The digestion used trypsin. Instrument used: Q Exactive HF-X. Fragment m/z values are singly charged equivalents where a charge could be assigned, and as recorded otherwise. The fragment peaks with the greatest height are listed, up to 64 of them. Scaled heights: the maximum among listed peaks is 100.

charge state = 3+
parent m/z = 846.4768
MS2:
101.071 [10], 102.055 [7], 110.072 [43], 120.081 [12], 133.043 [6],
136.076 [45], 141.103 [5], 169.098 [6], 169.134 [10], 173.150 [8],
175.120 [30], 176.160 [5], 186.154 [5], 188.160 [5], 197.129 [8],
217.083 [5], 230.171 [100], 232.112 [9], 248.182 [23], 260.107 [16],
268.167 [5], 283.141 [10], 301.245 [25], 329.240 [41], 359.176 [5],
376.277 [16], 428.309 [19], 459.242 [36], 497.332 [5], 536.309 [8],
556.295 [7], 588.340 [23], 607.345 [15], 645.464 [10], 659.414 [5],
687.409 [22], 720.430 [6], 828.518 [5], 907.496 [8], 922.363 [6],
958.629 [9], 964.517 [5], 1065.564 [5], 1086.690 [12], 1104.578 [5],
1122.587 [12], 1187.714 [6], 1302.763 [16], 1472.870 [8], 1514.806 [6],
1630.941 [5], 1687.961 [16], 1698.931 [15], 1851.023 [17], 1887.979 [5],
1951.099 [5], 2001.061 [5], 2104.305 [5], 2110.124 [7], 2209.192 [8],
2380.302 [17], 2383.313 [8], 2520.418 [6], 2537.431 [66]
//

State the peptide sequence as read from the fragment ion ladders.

The precursor's neutral mass is 2536.409 Da, given m/z 846.4768 and charge 3+.

Stepping through the y ions from the C-terminus, beginning from water plus a proton (19.018):
y1 175.120: +156.102 = R
y3 645.464: +470.344 = a mass that would fit K(+229.16) + L/I
y? 958.629: +313.165 = a stretch of undetermined residues
y? 1086.690: +128.061 = Q
y? 1302.763: +216.073 = a mass that would fit D + T, or E + S
y? 1472.870: +170.107 = a mass that would fit A + V, or G + L/I
y? 1630.941: +158.071 = a mass that would fit A + S, or G + T
y? 1687.961: +57.020 = G
y? 1851.023: +163.062 = Y
y? 2110.124: +259.101 = a mass that would fit C(+57.02) + V, or M + Q
y? 2209.192: +99.068 = V
Delta mass, final y ion to intact peptide (MH+): 328.22 = V with the terminal +229.16

Here is the b series, read from the N-terminus and starting from a proton (1.007):
b1 329.240: +328.233 = V with the terminal +229.16
b2 428.309: +99.069 = V
b3 588.340: +160.031 = C(+57.02)
b4 687.409: +99.069 = V
b6 907.496: +220.087 = a mass that would fit G + Y
b7 964.517: +57.021 = G
b8 1065.564: +101.047 = T
b9 1122.587: +57.023 = G

Across the two ladders, b 1122.587 to the complement of y 1302.763: 113.07 = L/I

Result: [TMT6plex]-VVC[Carbamidomethyl]VYGGTGL[gap 216.073]Q[gap 313.165][gap 470.344]R, incomplete where a mass is shown. I and L are not distinguished.

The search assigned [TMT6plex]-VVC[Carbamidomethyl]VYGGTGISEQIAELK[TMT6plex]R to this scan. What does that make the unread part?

SE weighs 216.075, for the gap of 216.073.
IAE weighs 313.164, for the gap of 313.165.
LK[TMT6plex] weighs 470.342, for the gap of 470.344.
Its calculated mass is 2536.409 Da, and the precursor gives 2536.409.

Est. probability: 99%
Marked peaks: 101.071 -> immonium Q; 102.055 -> immonium E; 133.043 -> immonium C(cam); 136.076 -> immonium Y; 175.120 -> y1; 230.171 -> cleaved tag; 301.245 -> a1; 329.240 -> b1; 359.176 -> int. VC[Carbamidomethyl]V; 428.309 -> b2; 588.340 -> b3; 645.464 -> y3; 659.414 -> a4; 687.409 -> b4; 828.518 -> y5-NH3; 907.496 -> b6; 958.629 -> y6; 964.517 -> b7; 1065.564 -> b8; 1086.690 -> y7; 1104.578 -> b9-H2O; 1122.587 -> b9; 1302.763 -> y9; 1472.870 -> y11; 1630.941 -> y13; 1687.961 -> y14; 1851.023 -> y15; 2110.124 -> y17; 2209.192 -> y18; 2537.431 -> prec